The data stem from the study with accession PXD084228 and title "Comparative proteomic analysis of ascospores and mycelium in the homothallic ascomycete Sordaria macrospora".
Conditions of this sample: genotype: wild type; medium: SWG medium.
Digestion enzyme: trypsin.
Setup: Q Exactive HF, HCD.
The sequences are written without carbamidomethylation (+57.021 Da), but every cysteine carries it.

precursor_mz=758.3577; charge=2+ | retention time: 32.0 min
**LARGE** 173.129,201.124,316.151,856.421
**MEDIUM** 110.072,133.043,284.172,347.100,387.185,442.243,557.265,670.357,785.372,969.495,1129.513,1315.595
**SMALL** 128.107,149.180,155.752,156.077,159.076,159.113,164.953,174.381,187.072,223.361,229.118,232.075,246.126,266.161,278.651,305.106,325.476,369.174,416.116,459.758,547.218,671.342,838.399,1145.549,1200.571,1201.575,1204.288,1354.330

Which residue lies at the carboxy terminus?
K, that is, lysine.

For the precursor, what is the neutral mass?
1514.701 Da, which is the difference m/z − 1.00728 multiplied by 2.

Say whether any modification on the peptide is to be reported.
No reportable modification.

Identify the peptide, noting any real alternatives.
SIDACLADLDGTHK (prob. 99%)

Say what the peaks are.
284.172: y2 | 442.243: y4 | 557.265: y5 | 670.357: y6 | 785.372: y7 | 856.421: y8 | 969.495: y9 | 1129.513: y10 | 1200.571: y11 | 1315.595: y12 | 201.124: b2 | 316.151: b3 | 387.185: b4 | 547.218: b5 | 266.161: y2-H2O | 838.399: y8-H2O | 369.174: b4-H2O | 173.129: a2 | 159.076: GT internal | 187.072: DA internal | 229.118: ID internal | 232.075: AC internal | 347.100: DAC internal | 110.072: Imm-H | 133.043: Imm-C(cam) | 1201.575: y11 M+1

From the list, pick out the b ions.
b2, b3, b4 and b5.

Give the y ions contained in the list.
y2, y4, y5, y6, y7, y8, y9, y10, y11 and y12.

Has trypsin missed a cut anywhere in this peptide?
Zero missed sites.

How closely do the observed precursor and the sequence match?
Calculated m/z 758.3590 implies an error of -1.8 ppm.